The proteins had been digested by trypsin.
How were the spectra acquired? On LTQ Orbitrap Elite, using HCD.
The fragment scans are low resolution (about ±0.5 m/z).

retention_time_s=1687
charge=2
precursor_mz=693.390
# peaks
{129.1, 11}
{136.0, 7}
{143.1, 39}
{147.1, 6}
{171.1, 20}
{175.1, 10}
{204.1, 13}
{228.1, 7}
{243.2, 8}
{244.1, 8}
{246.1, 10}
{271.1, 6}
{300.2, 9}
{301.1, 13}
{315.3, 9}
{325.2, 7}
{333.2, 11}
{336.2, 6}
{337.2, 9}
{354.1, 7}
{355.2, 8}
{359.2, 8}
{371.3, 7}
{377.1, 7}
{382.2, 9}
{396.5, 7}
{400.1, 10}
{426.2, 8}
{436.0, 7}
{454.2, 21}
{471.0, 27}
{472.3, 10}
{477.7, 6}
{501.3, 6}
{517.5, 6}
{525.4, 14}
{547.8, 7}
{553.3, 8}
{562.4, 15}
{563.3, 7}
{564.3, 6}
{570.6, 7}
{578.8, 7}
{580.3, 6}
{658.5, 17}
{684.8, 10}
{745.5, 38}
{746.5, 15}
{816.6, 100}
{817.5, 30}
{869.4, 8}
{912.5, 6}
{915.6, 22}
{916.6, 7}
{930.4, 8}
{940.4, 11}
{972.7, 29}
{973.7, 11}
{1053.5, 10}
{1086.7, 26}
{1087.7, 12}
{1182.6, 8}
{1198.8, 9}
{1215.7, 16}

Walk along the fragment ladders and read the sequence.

Precursor (2+) at m/z 693.390: neutral mass 1384.765 Da.

The y-ion series, read from the C-terminus, with a start of 19.018 (water plus a proton):
y1 175.1: +156.1 = R
y2 246.1: +71.0 = A
y3 359.2: +113.1 = L/I
y4 472.3: +113.1 = L/I
y 658.5: +186.2 = a gap that fits W, or A + D, or E + G, or S + V (order open)
y 745.5: +87.0 = S
y 816.6: +71.1 = A
y 915.6: +99.0 = V
y 972.7: +57.1 = G
y 1086.7: +114.0 = N
y 1215.7: +129.0 = E
Step from the last y ion to MH+: 170.1 = a gap that fits A + V, or G + L/I (order open)

The b-ion series, read from the N-terminus, with a start of 1.007 (one proton):
b2 171.1: +170.1 = a gap that fits A + V, or G + L/I (order open)
b3 300.2: +129.1 = E

What the steps support is {170.1}ENGVAS{186.2}LLAR; they leave the rest open. I and L are not distinguished.

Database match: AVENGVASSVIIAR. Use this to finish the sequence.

The gap of 170.1 is AV, calculated 170.106.
The gap of 186.2 is SV, calculated 186.100.
Whole peptide: calculated 1384.767 Da, measured 1384.765.

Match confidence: 0.99
Ions assigned: 816.6 (y8), 143.1 (a2), 745.5 (y7), 817.5 (y8 M+1), 972.7 (y10), 1086.7 (y11), 915.6 (y9), 454.2 (b5-NH3), 171.1 (b2), 658.5 (y6), 1215.7 (y12), 746.5 (y7 M+1), 1087.7 (y11 M+1), 973.7 (y10 M+1), 246.1 (y2), 175.1 (y1), 684.8 (prec-H2O^2), 472.3 (y4), 1198.8 (y12-NH3), 300.2 (b3), 359.2 (y3), 553.3 (b6-NH3), 916.6 (y9 M+1), 228.1 (y2-H2O)